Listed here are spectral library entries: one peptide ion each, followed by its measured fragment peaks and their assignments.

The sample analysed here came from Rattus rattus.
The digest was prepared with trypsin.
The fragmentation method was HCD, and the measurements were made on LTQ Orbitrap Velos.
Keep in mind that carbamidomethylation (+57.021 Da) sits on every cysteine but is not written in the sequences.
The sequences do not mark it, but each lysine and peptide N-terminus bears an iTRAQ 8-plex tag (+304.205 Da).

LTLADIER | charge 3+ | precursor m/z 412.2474
BEGIN PEAKS
112.087;6 [imm(R-NH3)]
139.087;6
141.066;7
141.094;12
141.139;12
143.101;12
145.102;11
147.110;13
149.116;6
153.108;68
154.061;8
157.134;7
158.092;18 [y1-NH3]
175.119;100 [y1]
187.144;42 [int TL-CO]
201.124;34 [int DI-CO]
201.184;8
215.139;16 [int TL]
226.119;7
229.119;6 [int DI]
243.134;12 [int IE]
269.124;24
287.135;21 [y2-NH3]
293.714;10
300.155;17 [int LAD]
304.162;18 [y2]
304.227;13
305.210;19 [cleaved tag]
390.299;17 [a1]
400.218;8 [y3-NH3]
417.246;84 [y3]
418.294;73 [b1]
445.120;29
475.314;13
501.331;58 [b2-H2O]
515.249;6 [y4-NH3]
519.339;16 [b2]
532.274;45 [y4]
603.311;59 [y5]
716.394;12 [y6]
END PEAKS
Assignment confidence: firm, 99%

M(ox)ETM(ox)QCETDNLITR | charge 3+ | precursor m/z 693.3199
BEGIN PEAKS
133.043;3 [imm(C(cam))]
175.119;5 [y1]
219.194;3
276.101;3 [int M(ox)Q]
276.167;9 [y2]
290.080;2 [int CE]
332.666;8
341.671;3
389.251;8 [y3]
391.703;2
406.183;8
415.187;2
423.702;3
429.089;7
445.120;100
447.218;3
452.245;12 [b1]
470.214;2
479.218;2
502.334;3 [y4]
527.235;2
559.233;3
581.287;8 [b2]
616.377;12 [y5]
639.309;3
660.312;3
664.323;6 [b3-H2O]
682.336;9 [b3]
731.405;10 [y6]
765.373;4 [b4-CH4SO]
829.366;9 [b4]
832.452;21 [y7]
845.357;3
893.432;3 [b5-CH4SO]
943.484;5 [y8-H2O]
957.430;6 [b5]
961.494;16 [y8]
1104.505;2 [y9-NH3]
1121.527;8 [y9]
1232.555;3 [y10-NH3]
END PEAKS
Assignment confidence: firm, 99%